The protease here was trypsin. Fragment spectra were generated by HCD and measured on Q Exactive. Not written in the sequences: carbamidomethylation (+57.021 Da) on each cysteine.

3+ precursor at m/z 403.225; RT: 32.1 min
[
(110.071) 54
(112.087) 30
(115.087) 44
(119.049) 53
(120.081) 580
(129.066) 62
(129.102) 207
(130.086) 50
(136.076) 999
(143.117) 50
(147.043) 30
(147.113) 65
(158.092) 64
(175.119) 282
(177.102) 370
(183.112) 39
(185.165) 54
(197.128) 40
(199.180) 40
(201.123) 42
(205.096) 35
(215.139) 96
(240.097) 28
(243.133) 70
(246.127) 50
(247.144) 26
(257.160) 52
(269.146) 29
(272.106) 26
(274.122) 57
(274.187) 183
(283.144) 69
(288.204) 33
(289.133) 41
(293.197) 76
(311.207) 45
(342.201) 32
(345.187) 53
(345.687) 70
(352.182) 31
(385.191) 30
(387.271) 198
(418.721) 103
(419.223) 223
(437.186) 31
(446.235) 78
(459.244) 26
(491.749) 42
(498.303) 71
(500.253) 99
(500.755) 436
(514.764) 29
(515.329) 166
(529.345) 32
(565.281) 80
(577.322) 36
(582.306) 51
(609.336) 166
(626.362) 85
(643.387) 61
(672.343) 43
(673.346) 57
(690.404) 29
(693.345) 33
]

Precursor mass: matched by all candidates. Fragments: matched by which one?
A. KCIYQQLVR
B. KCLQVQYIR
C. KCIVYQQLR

Which one? A, KCIYQQLVR. b and y ion matches: 9 for A, 3 for B and 3 for C.

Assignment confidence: 99%
Marked peaks: 175.119: y1, 274.187: y2, 387.271: y3, 515.329: y4, 643.387: y5, 289.133: b2, 565.281: b4, 283.144: b4++, 693.345: b5, 158.092: y1-NH3, 257.160: y2-NH3, 498.303: y4-NH3, 626.362: y5-NH3, 272.106: b2-NH3, 385.191: b3-NH3, 437.186: internal-CIY, 112.087: immonium R-NH3, 136.076: immonium Y